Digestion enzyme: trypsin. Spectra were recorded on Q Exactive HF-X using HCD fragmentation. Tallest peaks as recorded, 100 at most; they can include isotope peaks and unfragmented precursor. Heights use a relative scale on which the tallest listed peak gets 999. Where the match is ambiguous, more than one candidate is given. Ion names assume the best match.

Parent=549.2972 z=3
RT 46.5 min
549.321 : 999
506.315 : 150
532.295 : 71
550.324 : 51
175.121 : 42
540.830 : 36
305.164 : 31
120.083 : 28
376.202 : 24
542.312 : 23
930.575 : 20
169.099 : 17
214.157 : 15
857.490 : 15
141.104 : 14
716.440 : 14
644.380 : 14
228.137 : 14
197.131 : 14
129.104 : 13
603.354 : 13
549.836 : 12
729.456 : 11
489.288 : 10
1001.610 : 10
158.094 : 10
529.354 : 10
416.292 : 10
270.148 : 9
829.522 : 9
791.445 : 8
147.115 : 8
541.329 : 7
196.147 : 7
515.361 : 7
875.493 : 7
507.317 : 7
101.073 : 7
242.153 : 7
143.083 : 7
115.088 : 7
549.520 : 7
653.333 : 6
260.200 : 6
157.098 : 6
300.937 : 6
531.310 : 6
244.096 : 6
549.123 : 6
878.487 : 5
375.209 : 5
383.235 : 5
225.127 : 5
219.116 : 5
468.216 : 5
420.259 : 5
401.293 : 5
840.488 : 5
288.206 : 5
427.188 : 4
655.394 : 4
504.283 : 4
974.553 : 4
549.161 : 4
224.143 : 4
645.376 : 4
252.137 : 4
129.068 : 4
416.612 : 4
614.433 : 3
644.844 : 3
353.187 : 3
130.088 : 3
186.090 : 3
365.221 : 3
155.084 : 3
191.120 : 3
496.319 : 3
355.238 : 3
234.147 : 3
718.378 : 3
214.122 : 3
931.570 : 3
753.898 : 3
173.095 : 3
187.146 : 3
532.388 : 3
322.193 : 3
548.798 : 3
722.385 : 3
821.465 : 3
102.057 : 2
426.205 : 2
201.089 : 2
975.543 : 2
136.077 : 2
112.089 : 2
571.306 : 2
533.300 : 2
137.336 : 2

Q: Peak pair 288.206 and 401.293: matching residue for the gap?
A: The residue matching the gap of 113.087 is leucine or isoleucine (L/I), residue mass 113.084.

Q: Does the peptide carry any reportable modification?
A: None to report.

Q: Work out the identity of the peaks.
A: y1 (175.121) | y2 (288.206) | y3 (401.293) | y4 (529.354) | y5 (644.380) | y6 (791.445) | y7 (878.487) | y8 (975.543) | b2 (201.089) | y1-NH3 (158.094) | b6-H2O (653.333) | a1 (102.057) | a2 (173.095) | immonium Q (101.073) | immonium R-NH3 (112.089) | immonium F (120.083)

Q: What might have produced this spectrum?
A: EAVKNEPSFDQLIR (99%)

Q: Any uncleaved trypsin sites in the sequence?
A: It contains 1, located after K4.

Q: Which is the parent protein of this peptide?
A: TetR/AcrR family transcriptional regulator (KIJ12_04560, A0A9Q3XT91, Leuconostoc gasicomitatum), residues 77 to 90 (shared; other genes: 1).

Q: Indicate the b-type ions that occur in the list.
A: b2.